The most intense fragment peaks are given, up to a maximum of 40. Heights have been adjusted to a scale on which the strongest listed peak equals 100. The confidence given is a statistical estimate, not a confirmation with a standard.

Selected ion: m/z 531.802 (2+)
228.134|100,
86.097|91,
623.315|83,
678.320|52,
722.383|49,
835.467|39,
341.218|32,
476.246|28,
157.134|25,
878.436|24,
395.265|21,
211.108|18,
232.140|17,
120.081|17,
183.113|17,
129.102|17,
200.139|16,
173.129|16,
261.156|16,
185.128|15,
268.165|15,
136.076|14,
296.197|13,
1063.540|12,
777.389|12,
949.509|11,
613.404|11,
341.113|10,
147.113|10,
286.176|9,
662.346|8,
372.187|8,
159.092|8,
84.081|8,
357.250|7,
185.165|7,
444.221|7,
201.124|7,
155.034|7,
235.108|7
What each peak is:
y1	147.113
y2	261.156
y4	476.246
y5	623.315
y6	722.383
y7	835.467
y8	949.509
b2	228.134
b3	341.218
y1-H2O	129.102
y3-NH3	372.187
b2-NH3	211.108
a2	200.139
int FS	235.108
immonium K-NH3	84.081
immonium L/I	86.097
immonium F	120.081
Proposed peptides:
- LNLVFSQNK, 99%
Mods: none
Calculated mass: 1061.5869 Da
Backbone bonds with an ion: 7 of 8
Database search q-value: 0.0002
Source protein: Large ribosomal subunit protein uL10 (rpl10p, A0A060HH77)
Location: 104-112
Observed mass: 1061.589 Da
Residues whose order the peaks leave open: S6-Q7

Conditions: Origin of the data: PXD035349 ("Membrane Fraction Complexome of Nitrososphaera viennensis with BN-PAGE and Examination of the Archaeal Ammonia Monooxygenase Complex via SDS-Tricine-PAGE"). This sample is of Nitrososphaera viennensis EN76 origin. The sample: strain: EN76; material: membrane fraction; medium: freshwater medium with ammonium chloride and pyruvate; setting: continuous bioreactor culture; extract: n-dodecyl-beta-D-maltoside solubilised membrane proteins, gel bands. The protease here was trypsin. The spectra were recorded on Q Exactive HF. Charge deconvolution was applied to those fragments whose charge was readable.